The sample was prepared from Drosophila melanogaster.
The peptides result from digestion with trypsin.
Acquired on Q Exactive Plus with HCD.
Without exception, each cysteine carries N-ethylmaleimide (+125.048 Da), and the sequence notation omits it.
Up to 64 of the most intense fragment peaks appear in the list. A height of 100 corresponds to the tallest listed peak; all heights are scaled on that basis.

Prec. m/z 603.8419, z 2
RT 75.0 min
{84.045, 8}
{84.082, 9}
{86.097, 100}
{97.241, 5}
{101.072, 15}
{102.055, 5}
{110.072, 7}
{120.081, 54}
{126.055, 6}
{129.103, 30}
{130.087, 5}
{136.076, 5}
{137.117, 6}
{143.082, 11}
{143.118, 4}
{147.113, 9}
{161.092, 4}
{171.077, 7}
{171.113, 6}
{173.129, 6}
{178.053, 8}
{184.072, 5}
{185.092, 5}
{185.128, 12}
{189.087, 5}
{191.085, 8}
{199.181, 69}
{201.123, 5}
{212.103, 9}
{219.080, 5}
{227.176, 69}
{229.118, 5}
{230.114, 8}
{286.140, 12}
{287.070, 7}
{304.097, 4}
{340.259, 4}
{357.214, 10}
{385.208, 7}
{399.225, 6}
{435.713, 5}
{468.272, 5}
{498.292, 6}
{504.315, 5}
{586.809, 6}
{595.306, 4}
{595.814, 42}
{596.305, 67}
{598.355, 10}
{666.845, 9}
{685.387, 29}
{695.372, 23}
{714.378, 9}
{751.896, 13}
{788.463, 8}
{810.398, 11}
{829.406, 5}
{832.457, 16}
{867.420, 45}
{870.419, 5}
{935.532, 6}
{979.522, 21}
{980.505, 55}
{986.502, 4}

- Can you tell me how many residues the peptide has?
  It contains 11 residues.

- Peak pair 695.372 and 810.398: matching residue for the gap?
  Delta = 115.026; match: aspartate (D) (residue mass 115.027).

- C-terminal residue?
  R, that is, arginine.

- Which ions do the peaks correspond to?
  imm. E-18 = 84.05 | imm. L/I = 86.10 | imm. E = 102.06 | LG-28 internal = 143.12 | LG internal = 171.11 | y1 = 185.13 | a2 = 199.18 | b2 = 227.18 | LGD internal = 286.14 | b3 = 340.26 | LGDV internal = 385.21 | LLGD internal = 399.23 | y5 = 596.31 | y6 = 695.37 | y7 = 810.40 | y8 = 867.42 | y9 = 980.51

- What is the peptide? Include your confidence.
  ILLGDVPENAR[Label:13C(6)15N(4)] - 99%